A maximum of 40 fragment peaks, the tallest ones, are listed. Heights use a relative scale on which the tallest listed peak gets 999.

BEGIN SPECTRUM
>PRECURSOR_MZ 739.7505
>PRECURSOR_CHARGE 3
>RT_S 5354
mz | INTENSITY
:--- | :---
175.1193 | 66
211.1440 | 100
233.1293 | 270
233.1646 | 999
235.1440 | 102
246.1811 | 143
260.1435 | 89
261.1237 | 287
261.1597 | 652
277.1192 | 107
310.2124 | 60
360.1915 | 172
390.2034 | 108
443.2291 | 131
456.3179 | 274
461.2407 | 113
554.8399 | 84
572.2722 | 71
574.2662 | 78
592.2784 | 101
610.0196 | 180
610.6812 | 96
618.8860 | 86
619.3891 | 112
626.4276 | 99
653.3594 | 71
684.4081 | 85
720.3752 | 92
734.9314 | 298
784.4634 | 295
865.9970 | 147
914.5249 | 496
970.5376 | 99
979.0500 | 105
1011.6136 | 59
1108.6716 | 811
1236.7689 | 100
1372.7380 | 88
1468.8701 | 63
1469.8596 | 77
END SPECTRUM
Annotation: 246.18 y2 +VK | 456.32 y4 +PI | 626.43 y6 +GL | 1011.61 y11 | 1108.67 y12 +P | 554.84 y12++ | 1236.77 y13 +K | 618.89 y13++ | 684.41 y14++ +M | 734.93 y15++ +T | 784.46 y16++ +V | 866.00 y17++ +Y | 914.52 y18++ +P | 610.02 y18+++ | 979.05 y19++ +E | 261.16 b2 +LF | 390.20 b3 +E | 970.54 y19-NH3++ | 233.16 a2 | 211.14 internal-LP | 233.13 internal-PY-CO | 260.14 internal-MK | 261.12 internal-PY | 277.12 internal-FE | 310.21 internal-PIV | 360.19 internal-PYV | 461.24 internal-PYVT | 592.28 internal-PYVTM | 720.38 internal-PYVTMK | 619.39 y13++ M+1
Best hit: LFEPYVTMKPGGTGLGLPIVK
Probability: 0.99
PTMs: none
Formula: C105H169N23O27S
Theoretical neutral mass: 2216.2279 Da
Error: +0.8 ppm
Intensity explained: 89%
Cleavages seen: 12 of 20
Protein: histidine kinase (Pden_4128, A1B9J8)
Position in protein: 683-703
Measured neutral mass: 2216.230 Da

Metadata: The sample under study is from Paracoccus denitrificans SD1. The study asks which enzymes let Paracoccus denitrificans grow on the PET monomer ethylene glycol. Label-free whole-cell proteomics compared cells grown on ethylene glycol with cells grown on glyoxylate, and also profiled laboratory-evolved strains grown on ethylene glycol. The sample: material: cells. Protease: trypsin. Setup: Orbitrap Exploris 480, HCD.